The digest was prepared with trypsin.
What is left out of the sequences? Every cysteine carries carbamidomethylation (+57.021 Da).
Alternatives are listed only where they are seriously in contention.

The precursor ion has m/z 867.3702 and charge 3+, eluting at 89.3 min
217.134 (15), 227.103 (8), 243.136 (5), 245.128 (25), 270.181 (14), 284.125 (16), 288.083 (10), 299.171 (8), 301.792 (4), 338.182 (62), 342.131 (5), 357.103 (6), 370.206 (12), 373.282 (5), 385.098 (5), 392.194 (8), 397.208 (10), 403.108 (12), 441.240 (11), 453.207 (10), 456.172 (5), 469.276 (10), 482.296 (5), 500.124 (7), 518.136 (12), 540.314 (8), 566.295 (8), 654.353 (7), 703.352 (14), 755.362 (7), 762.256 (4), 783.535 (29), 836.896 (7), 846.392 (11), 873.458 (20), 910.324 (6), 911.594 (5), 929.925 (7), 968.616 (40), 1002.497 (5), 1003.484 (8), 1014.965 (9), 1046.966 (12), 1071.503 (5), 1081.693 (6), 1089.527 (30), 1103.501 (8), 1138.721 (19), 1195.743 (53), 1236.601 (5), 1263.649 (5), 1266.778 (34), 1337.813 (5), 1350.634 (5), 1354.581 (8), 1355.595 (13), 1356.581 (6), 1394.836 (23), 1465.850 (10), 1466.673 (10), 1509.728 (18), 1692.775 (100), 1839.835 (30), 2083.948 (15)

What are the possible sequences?
DGDDDPFFPEDNFSEGLHIDYR
Assignment confidence: 0.99

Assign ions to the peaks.
288.08 is b3 | 338.18 is y2 | 342.13 is int. PED | 385.10 is b4-18 | 392.19 is int. PFF | 403.11 is b4 | 453.21 is y3 | 456.17 is int. PEDN | 500.12 is b5-18 | 518.14 is b5 | 566.30 is y4 | 703.35 is y5 | 762.26 is b7 | 846.39 is y14^2+ | 873.46 is y7 | 1002.50 is y8 | 1089.53 is y9 | 1236.60 is y10 | 1350.63 is y11
Another precursor seems to contribute: AVVAGAAGGIGQPLSLLLK (2+, m/z 868.03): 270.18 is b3 | 373.28 is y3 | 469.28 is b6 | 540.31 is b7 | 654.35 is b9 | 783.54 is y7 | 911.59 is y8 | 968.62 is y9 | 1081.69 is y10 | 1138.72 is y11 | 1195.74 is y12 | 1266.78 is y13 | 1337.81 is y14 | 1394.84 is y15